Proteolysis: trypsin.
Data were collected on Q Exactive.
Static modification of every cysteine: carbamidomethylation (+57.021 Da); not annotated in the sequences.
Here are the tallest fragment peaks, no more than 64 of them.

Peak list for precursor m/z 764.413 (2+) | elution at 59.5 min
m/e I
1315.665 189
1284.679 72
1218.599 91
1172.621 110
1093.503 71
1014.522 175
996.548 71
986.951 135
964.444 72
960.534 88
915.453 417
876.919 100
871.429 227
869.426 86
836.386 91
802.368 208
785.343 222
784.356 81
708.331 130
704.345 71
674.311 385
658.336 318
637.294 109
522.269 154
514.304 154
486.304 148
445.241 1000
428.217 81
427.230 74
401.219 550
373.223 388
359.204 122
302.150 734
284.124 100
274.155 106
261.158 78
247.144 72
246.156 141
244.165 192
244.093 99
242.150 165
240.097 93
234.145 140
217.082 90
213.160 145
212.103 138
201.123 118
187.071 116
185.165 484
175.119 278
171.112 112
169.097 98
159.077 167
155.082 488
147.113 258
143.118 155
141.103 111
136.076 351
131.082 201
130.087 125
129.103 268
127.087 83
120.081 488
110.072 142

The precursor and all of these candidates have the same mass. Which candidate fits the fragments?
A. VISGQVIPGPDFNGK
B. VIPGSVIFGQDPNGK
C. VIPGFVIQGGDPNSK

VIPGFVIQGGDPNSK, labeled C. Matched fragment ions of the b and y series: 4 for A, 5 for B and 11 for C.

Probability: 0.99
Annotated peaks: {"445.241": "y4", "302.150": "internal PGF", "401.219": "internal PGFV", "120.081": "Imm-F", "155.082": "internal PG", "185.165": "a2", "915.453": "y9", "674.311": "y7", "658.336": "y13++", "129.103": "y1-H2O", "147.113": "y1", "785.343": "y8-NH3", "802.368": "y8", "1315.665": "y13", "1014.522": "y10", "242.150": "internal IQ", "514.304": "b5", "213.160": "b2", "234.145": "y2", "212.103": "internal PN", "130.087": "y1-NH3", "127.087": "internal PG-CO", "784.356": "y8-H2O", "428.217": "y4-NH3", "427.230": "y4-H2O", "247.144": "internal FV"}